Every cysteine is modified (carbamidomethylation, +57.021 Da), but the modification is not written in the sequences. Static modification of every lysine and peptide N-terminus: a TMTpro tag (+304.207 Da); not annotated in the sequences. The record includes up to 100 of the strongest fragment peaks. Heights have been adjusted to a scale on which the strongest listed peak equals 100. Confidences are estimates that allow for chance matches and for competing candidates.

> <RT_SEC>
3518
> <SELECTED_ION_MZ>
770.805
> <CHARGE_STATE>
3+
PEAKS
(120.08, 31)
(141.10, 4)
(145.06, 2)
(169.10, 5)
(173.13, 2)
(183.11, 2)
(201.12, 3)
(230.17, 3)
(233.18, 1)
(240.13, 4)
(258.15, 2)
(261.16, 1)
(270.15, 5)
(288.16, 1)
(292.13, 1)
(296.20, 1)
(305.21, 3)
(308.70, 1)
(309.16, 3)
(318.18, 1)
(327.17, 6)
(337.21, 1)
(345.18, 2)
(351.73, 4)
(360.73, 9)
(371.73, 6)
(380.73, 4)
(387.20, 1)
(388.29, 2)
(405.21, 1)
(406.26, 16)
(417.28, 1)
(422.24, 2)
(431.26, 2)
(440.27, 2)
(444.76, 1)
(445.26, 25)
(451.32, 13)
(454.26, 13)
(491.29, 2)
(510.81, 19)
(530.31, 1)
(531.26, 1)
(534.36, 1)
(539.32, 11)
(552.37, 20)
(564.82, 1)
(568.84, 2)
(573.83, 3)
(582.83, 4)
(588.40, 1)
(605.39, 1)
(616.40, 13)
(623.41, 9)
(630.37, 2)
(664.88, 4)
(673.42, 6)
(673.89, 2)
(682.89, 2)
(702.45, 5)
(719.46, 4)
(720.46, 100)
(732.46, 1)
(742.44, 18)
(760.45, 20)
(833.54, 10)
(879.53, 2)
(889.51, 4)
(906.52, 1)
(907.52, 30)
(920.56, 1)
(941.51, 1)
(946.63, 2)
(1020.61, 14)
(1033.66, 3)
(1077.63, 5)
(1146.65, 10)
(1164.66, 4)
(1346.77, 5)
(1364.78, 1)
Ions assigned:
- y1 +K, 451.32
- y2 +T, 552.37
- y3 +A, 623.41
- y4 +P, 720.46
- y4++, 360.73
- y5 +L, 833.54
- y5++, 417.28
- y6 +L, 946.63
- y7 +S, 1033.66
- y11++, 702.45
- b1 +T, 406.26
- b3 +PI, 616.40
- b4 +G, 673.42
- b5 +S, 760.45
- b6 +F, 907.52
- b7 +L, 1020.61
- b8 +G, 1077.63
- b9 +S, 1164.66
- b11 +LS, 1364.78
- y2-H2O, 534.36
- y3-H2O, 605.39
- y4-H2O++, 351.73
- b5-H2O, 742.44
- b6-H2O, 889.51
- b9-H2O, 1146.65
- b11-H2O, 1346.77
- a3, 588.40
- a5, 732.46
- a6, 879.53
- internal PA-CO, 141.10
- internal GS, 145.06
- internal PA, 169.10
- internal SL-CO, 173.13
- internal SL-H2O, 183.11
- internal SL, 201.12
- internal IGS-H2O, 240.13
- internal IGS, 258.15
- internal FL, 261.16
- internal PAT, 270.15
- internal SLS, 288.16
- internal GSF, 292.13
- internal FLG, 318.18
- internal GSLS, 345.18
- internal IGSF, 405.21
- F immonium, 120.08
- intact tag, 305.21
Leading candidate: TPIGSFLGSLSLLPATK
Est. probability: 0.99
Chemical formula: C95[13C]14H182N20[15N]4O29
Calculated monoisotopic mass: 2309.3856 Da
Intensity explained: 74%
Cleavages seen: 15 of 16
Protein: Acetyl-CoA acetyltransferase, mitochondrial (ACAT1, P24752)
Measured neutral mass: 2309.393 Da

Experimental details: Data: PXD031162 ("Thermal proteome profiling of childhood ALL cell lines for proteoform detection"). Species of origin: Homo sapiens. Thermal proteome profiling of 20 childhood B cell precursor acute lymphoblastic leukemia cell lines was used to detect functional proteoform groups from peptide melting curves and to link proteoform thermal stability to drug sensitivity. Each TMTpro 16-plex set combines eight heating temperatures (41–63 °C) of two cell lines and was deeply fractionated by HiRIEF before LC-MS/MS. Digestion enzyme: trypsin. MS2 spectra: HCD, acquired on Q Exactive HF.